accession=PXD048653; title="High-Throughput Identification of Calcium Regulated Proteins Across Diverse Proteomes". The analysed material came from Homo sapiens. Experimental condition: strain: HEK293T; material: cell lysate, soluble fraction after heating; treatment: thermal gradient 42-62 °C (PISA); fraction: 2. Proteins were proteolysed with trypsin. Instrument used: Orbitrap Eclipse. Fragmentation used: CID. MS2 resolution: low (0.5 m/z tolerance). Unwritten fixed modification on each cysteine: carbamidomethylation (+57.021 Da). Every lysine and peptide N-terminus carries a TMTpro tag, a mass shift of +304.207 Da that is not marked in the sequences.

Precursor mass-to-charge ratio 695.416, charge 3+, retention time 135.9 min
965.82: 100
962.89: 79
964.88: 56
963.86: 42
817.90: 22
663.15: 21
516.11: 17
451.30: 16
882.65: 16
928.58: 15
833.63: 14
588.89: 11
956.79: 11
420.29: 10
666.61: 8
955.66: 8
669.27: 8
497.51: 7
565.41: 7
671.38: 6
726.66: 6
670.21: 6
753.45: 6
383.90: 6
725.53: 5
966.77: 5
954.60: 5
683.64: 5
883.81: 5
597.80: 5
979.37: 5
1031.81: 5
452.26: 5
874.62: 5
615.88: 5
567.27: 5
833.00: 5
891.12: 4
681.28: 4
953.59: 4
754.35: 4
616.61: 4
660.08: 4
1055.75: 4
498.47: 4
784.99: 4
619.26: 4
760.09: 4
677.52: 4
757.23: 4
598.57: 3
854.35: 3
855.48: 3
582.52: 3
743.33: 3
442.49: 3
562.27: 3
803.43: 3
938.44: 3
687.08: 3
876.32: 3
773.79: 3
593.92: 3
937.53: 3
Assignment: DFWTTVFKK [90%]
Modified residues: only the fixed ones; Matched intensity: 14%; Cleavages seen: 7 of 8; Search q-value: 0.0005
Ion assignments: 420.29 b1, 451.30 y1, 452.26 y1 13C, 516.11 y3 2+, 567.27 b2, 753.45 b3, 817.90 b8 2+, 854.35 b4, 955.66 b5